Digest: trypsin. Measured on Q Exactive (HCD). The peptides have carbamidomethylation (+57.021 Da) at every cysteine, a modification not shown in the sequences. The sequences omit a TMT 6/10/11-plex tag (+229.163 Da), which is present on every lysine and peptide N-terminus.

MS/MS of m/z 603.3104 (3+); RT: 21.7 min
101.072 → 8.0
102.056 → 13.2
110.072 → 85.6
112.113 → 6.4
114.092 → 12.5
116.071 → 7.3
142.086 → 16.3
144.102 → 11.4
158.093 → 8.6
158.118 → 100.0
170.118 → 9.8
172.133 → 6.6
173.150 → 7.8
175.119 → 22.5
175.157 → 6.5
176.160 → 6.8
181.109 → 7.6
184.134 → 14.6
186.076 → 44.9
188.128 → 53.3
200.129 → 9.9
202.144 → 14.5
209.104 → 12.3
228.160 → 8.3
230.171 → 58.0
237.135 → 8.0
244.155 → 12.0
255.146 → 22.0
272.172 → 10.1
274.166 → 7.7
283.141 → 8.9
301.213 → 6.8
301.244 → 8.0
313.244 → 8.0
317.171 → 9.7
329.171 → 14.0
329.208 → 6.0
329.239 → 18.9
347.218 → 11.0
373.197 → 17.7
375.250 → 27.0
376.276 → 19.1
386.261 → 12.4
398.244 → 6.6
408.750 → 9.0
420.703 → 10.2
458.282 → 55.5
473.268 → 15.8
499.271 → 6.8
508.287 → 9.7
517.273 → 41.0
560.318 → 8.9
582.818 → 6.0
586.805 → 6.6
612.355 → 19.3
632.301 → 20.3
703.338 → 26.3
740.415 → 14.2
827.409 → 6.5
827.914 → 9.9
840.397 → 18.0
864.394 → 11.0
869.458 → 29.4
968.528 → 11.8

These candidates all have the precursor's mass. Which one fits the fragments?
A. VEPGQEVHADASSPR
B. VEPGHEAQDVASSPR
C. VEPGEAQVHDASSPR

Result: A, VEPGQEVHADASSPR. b and y ions matched: 13 for A, 6 for B and 7 for C.

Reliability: very high
Assigned peaks: 175.119 (y(1) +R), 272.172 (y(2) +P), 517.273 (y(5) +ASS), 632.301 (y(6) +D), 703.338 (y(7) +A), 840.397 (y(8) +H), 420.703 (y(8) 2+), 329.239 (b(1) +V), 458.282 (b(2) +E), 612.355 (b(4) +PG), 740.415 (b(5) +Q), 869.458 (b(6) +E), 968.528 (b(7) +V), 158.093 (y(1)-NH3), 255.146 (y(2)-NH3), 301.244 (a(1)), 283.141 (int. PGQ), 101.072 (imm(Q)), 102.056 (imm(E)), 110.072 (imm(H)), 230.171 (cleaved tag)